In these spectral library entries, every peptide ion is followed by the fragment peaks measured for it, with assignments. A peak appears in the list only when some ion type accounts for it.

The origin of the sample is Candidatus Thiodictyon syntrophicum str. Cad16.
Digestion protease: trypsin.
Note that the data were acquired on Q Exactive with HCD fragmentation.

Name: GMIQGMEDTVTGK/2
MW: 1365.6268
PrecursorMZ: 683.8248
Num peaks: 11
161.074 14 a2
189.069 56 b2
204.134 14 y2
242.150 20 internal IQ
258.144 12 internal VTG
302.150 13 b3
305.182 23 y3
505.297 20 y5
880.406 19 y8
937.428 100 y9
1048.464 24 y10-NH3
Probability: 0.99

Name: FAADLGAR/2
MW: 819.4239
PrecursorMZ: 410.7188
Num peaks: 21
120.081 100 F immonium
143.118 4 internal LG-CO
158.092 4 y1-NH3
171.113 3 internal LG
175.119 25 y1
187.072 2 internal AD
191.118 37 a2
201.124 1 internal DL-CO
219.113 16 b2
229.118 2 internal DL
229.129 6 y2-NH3
246.156 2 y2
258.110 2 internal AAD
286.151 3 y3-NH3
300.154 3 internal ADL
303.178 3 y3
399.235 3 y4-NH3
416.261 47 y4
531.287 13 y5
602.326 43 y6
673.362 24 y7
Probability: 0.99

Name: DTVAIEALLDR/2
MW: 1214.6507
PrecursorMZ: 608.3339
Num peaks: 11
175.119 24 y1
199.072 15 b2-H2O
217.081 25 b2
298.139 76 b3-H2O
316.149 42 b3
387.186 52 b4
403.228 12 y3
587.351 47 y5
716.393 95 y6
829.477 86 y7
900.513 100 y8
Probability: 0.99

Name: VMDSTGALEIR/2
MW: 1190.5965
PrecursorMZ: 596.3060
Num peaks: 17
175.119 12 y1
189.086 2 internal ST
203.121 61 a2
231.116 17 b2
243.133 2 internal LE
247.074 4 internal MD
288.202 18 y2
346.142 8 b3
417.246 3 y3
530.328 8 y4
601.364 7 y5
658.387 48 y6
759.435 20 y7
846.467 45 y8
943.485 5 y9-H2O
961.494 100 y9
1092.538 17 y10
Probability: 0.99

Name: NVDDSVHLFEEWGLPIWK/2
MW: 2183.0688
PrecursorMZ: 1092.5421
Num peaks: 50
129.102 2 y1-H2O
130.086 2 y1-NH3
147.112 4 y1
159.091 23 W immonium
183.149 12 internal LP-CO
186.124 16 a2
211.144 13 internal LP
214.118 9 b2
251.150 7 internal HL
268.165 2 internal GLP
315.181 9 y2-H2O
316.165 9 y2-NH3
318.091 2 internal DDS
329.145 3 b3
333.191 74 y2
397.223 9 internal PIW
444.172 2 b4
446.276 3 y3
513.193 6 b5-H2O
531.204 7 b5
543.328 100 y4
612.260 7 b6-H2O
630.273 3 b6
656.412 2 y5
713.431 18 y6
739.334 4 a7
750.307 2 b7-NH3
767.329 25 b7
777.906 2 y12++
778.408 3 y12++ 13C
852.421 8 a8
863.394 3 b8-NH3
880.416 22 b8
899.510 13 y7
928.472 4 y15++
1027.486 9 b9
1084.033 9 precursor-NH3++
1156.532 4 b10
1157.596 10 y9
1285.565 9 b11
1304.663 26 y10
1417.742 16 y11
1471.643 3 b12
1528.655 14 b13
1554.804 23 y12
1613.753 7 a14
1614.762 8 a14 13C
1623.738 3 b14-H2O
1641.749 32 b14
1851.877 10 b16
Probability: 0.99